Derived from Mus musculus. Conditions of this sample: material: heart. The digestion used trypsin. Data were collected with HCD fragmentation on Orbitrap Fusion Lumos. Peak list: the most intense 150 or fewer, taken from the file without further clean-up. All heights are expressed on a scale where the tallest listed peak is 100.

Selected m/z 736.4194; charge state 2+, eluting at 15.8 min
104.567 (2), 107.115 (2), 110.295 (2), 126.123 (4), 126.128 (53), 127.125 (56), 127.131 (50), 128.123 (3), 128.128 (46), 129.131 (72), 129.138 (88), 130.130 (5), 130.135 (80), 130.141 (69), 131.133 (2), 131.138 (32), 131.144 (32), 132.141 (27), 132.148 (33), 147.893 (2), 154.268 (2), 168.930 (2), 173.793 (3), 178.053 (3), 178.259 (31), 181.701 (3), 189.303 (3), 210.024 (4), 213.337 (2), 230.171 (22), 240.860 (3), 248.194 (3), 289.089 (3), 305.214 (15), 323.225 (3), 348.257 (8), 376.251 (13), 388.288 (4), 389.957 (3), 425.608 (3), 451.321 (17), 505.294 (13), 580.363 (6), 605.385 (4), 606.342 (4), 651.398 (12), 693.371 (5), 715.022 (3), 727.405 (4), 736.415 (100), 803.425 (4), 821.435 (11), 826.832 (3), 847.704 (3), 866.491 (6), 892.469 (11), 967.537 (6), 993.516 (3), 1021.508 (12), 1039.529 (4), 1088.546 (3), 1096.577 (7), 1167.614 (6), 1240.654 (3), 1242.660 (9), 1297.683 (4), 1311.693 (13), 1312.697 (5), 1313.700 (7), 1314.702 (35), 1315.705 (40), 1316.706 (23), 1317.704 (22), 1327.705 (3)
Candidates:
1) [TMTpro]-AETSQAEK[TMTpro] | 0.99
PTMs: a TMTpro tag on the N-terminus and a TMTpro tag on K8 | Elemental formula: C50[13C]14H108N12[15N]4O22 | Mass error: +4.6 ppm | Explained intensity: 76% | From protein: Spondin-1 (Spon1, Q8VCC9) | Position in protein: 597-604 | Species: Mus musculus
Peak annotations: y1 (451.321) | y2 (580.363) | y3 (651.398) | y5 (866.491) | y6 (967.537) | y7 (1096.577) | b1 (376.251) | b2 (505.294) | b3 (606.342) | b4 (693.371) | b5 (821.435) | b6 (892.469) | b7 (1021.508) | b5-H2O (803.425) | a1 (348.257) | a7 (993.516) | parent-H2O 2+ (727.405) | parent 2+ (736.415) | intact tag (305.214) | reporter (126.123) | reporter (126.128) | reporter (127.125) | reporter (127.131) | reporter (128.123) | reporter (128.128) | reporter (129.131) | reporter (129.138) | reporter (130.130) | reporter (130.135) | reporter (130.141) | reporter (131.133) | reporter (131.138) | reporter (131.144) | reporter (132.141) | reporter (132.148)